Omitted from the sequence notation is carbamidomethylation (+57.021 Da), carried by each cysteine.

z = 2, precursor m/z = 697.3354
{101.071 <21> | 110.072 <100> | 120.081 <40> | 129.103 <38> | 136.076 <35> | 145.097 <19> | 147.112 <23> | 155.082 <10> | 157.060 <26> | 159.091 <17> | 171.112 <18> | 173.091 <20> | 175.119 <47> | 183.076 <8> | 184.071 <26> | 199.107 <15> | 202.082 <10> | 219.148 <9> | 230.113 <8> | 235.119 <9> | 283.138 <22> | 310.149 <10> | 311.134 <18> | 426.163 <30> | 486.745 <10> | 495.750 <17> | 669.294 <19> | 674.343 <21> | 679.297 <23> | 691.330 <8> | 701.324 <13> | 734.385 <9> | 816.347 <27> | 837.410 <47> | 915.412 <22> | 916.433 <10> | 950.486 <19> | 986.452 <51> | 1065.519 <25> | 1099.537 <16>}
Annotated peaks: 101.071 [imm. Q]; 136.076 [imm. Y]; 173.091 [a2]; 175.119 [y1]; 183.076 [b2-H2O]; 311.134 [b3-H2O]; 426.163 [b4-H2O]; 674.343 [y6]; 837.410 [y7]; 950.486 [y8]; 1065.519 [y9]
Sequence: EAQDLYDELAAR [high]
Calculated monoisotopic mass: 1392.6521 Da | Error: +3.0 ppm | Share of listed intensity explained: 32% | Backbone bonds with an ion: 5 of 11 | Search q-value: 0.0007 | Precursor neutral mass: 1392.656 Da | Residues whose order the peaks leave open: E1-Q3, D7-A11

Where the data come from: Material from Verticillium dahliae JR2 was analysed. Sample conditions: strain: JR2; material: mycelium; medium: simulated xylem medium; time: 2 days; extract: GFP pull-down eluate. Peptides were generated by digestion with trypsin. Acquired on Q Exactive HF. Processing: isotope clusters collapsed and converted to charge 1; other peaks left as measured.